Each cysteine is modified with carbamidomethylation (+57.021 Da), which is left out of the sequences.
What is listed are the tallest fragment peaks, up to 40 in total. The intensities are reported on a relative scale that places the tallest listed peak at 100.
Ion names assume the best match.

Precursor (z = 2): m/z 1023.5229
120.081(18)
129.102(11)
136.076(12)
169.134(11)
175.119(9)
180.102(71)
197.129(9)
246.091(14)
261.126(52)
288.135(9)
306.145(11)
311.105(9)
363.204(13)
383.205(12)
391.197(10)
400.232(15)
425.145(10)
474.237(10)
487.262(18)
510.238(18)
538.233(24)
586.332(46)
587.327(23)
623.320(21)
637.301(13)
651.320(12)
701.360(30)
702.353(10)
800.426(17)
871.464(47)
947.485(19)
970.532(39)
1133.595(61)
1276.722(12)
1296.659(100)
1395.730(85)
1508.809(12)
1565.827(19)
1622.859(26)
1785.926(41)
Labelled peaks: y1 175.119, y3 400.232, y4 487.262, y5 586.332, y6 701.360, y7 800.426, y8 871.464, y9 970.532, y10 1133.595, y11 1296.659, y12 1395.730, y13 1508.809, y14 1565.827, y15 1622.859, y16 1785.926, b2 261.126, b5 538.233, b6 651.320, y3-NH3 383.205, b2-CH4SO 197.129, b5-CH4SO 474.237, a5 510.238, a6 623.320, M[Oxidation]Y internal 311.105, YGGI internal 391.197, imm. Y 136.076
Suggested sequence: IM[Oxidation]YGGIVYYVAVDVSPQR
ID confidence: high, 99%
Chemical formula: C94H144N22O27S
Theoretical neutral mass: 2045.0292 Da
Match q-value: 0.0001
Observed mass: 2045.031 Da

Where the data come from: Sample conditions: organism: Metallosphaera javensis; material: whole cells; treatment: none (host monoculture). enzyme=trypsin. Setup: Orbitrap Exploris 480, HCD.